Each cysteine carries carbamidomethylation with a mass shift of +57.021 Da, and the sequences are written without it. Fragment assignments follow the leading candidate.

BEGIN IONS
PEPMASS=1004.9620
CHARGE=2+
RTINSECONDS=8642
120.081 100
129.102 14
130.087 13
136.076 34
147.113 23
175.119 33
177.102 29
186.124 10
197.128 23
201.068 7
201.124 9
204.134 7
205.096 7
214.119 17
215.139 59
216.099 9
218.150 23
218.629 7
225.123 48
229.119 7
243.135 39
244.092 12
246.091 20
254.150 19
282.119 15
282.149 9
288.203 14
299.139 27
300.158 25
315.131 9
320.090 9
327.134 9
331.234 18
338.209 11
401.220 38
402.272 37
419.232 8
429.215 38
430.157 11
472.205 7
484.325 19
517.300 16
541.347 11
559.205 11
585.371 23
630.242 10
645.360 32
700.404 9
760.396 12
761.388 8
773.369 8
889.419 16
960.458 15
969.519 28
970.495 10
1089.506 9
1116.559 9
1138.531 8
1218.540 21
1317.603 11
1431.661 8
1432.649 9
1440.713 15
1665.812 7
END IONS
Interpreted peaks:
| m/z | ion |
|---|---|
| 147.113 | y1+ +K |
| 218.150 | y2+ +A |
| 331.234 | y3+ +L |
| 402.272 | y4+ +A |
| 517.300 | y5+ +D |
| 645.360 | y7+ +GA |
| 760.396 | y8+ +D |
| 889.419 | y9+ +E |
| 960.458 | y10+ +A |
| 1089.506 | y11+ +E |
| 1218.540 | y12+ +E |
| 1317.603 | y13+ +V |
| 1431.661 | y14+ +N |
| 243.135 | b2+ +EL |
| 300.158 | b3+ +G |
| 129.102 | y1-H2O+ |
| 130.087 | y1-NH3+ |
| 201.124 | y2-NH3+ |
| 225.123 | b2-H2O+ |
| 282.149 | b3-H2O+ |
| 429.215 | b4-H2O+ |
| 773.369 | b7-H2O+ |
| 215.139 | a2+ |
| 177.102 | int GF-CO |
| 186.124 | int NV-CO |
| 205.096 | int GF |
| 214.119 | int NV |
| 229.119 | int VE |
| 244.092 | int DGA |
| 246.091 | int MN |
| 315.131 | int GADA |
| 472.205 | int NVEE |
| 120.081 | immonium F |
Best candidate: ELGFMNVEEAEDGADALAK
ID confidence: near certain
Also possible: none
Mods: none
Elemental formula: C85H133N21O33S
Error: -0.0 ppm
Intensity explained: 61%
Bond coverage: 15 of 18
From protein: Chemotaxis protein CheY (cheY, B4EYP7)
Position in protein: 27-45
Organism: Proteus mirabilis
Precursor neutral mass: 2007.909 Da
Residues the ladder does not order: E1-L2, F4-M5, G13-A14

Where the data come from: The study's record names Candida albicans and Proteus mirabilis HI4320. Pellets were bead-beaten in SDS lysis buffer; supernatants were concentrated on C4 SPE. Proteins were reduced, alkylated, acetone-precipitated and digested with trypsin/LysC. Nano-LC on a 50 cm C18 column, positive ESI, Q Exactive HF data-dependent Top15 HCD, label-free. Peptides were produced with trypsin as the protease. MS used: Q Exactive HF.